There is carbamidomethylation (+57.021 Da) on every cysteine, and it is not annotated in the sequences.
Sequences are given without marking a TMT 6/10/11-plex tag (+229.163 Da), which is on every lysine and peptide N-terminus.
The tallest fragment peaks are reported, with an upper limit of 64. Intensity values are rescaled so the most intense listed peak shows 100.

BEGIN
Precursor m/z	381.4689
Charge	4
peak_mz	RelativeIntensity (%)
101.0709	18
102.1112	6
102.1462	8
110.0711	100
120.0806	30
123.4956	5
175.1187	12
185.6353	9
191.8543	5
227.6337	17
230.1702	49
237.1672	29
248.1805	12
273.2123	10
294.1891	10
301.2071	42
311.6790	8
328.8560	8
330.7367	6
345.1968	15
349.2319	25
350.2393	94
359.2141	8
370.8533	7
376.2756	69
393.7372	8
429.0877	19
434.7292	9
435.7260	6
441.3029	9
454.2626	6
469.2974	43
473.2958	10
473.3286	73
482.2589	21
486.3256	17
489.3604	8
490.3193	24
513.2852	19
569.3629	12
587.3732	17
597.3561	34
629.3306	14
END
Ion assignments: y1 (376.2756), y2 (490.3193), y3 (587.3732), y3++ (294.1891), b1 (345.1968), b2 (482.2589), b3 (629.3306), y2-NH3 (473.2958), y3-H2O (569.3629), a2 (454.2626), H immonium (110.0711), F immonium (120.0806), cleaved tag (230.1702)
Proposed peptides: {"DHFVAHPNK": 0.99}
Mods: only the fixed ones | Elemental formula: C64[13C]8H109N17[15N]2O17 | Monoisotopic mass: 1521.8458 Da | Precursor mass error: +0.5 ppm | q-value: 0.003 | Taxon: Rattus norvegicus

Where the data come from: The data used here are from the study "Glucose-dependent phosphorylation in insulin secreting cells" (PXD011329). Sampled organism(s): Rattus norvegicus. Protease used: trypsin. Instrument of acquisition: LTQ Orbitrap Elite.